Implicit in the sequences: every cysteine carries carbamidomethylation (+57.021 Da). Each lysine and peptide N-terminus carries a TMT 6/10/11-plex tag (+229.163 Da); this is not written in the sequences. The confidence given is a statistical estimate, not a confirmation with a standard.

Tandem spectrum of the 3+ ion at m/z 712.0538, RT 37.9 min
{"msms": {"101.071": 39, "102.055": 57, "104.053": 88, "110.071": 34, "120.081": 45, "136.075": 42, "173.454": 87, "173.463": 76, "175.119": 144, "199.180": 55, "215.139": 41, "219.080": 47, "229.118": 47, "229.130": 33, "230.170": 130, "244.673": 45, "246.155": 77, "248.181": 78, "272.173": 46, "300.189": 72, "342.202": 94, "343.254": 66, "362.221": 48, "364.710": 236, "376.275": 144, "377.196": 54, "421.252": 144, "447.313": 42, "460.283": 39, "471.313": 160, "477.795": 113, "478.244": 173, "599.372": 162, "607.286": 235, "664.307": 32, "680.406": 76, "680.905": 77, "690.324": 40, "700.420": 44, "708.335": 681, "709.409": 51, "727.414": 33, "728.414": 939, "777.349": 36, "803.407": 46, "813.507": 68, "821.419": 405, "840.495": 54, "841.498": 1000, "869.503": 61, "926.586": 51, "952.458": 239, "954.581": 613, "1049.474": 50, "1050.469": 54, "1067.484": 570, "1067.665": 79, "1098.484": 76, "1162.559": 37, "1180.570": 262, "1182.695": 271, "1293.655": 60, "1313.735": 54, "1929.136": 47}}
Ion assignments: y1 = 175.119 | y2 = 246.155 | y3 = 377.196 | y4 = 478.244 | y5 = 607.286 | y6 = 708.335 | y7 = 821.419 | y8 = 952.458 | y9 = 1067.484 | y10 = 1180.570 | y11 = 1293.655 | b1 = 343.254 | b2 = 471.313 | b3 = 599.372 | b4 = 728.414 | b5 = 841.498 | b6 = 954.581 | b7 = 1067.665 | b8 = 1182.695 | b9 = 1313.735 | y2-NH3 = 229.130 | y6-H2O = 690.324 | y7-H2O = 803.407 | y9-H2O = 1049.474 | y9-NH3 = 1050.469 | y10-H2O = 1162.559 | a4 = 700.420 | a5 = 813.507 | a6 = 926.586 | LT internal = 215.139 | ID internal = 229.118 | LID internal = 342.202 | immonium Q = 101.071 | immonium E = 102.055 | immonium M = 104.053 | intact tag = 230.170
Proposed peptides:
  LQQELLIDMLTETMAR | 99%
PTMs: only the fixed ones
Molecular formula: C89[13C]4H161N22[15N]O29S2
Source protein: Sperm annulus positionning complex subunit Chibby3 (CBY3, A6NI87)
Species: Homo sapiens
Order not fixed by the main ion series: none

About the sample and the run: The sample was taken from Homo sapiens. Sample details: material: sperm from semen; clinical group: normal. Digestion enzyme: trypsin. Instrument: Orbitrap Fusion, HCD.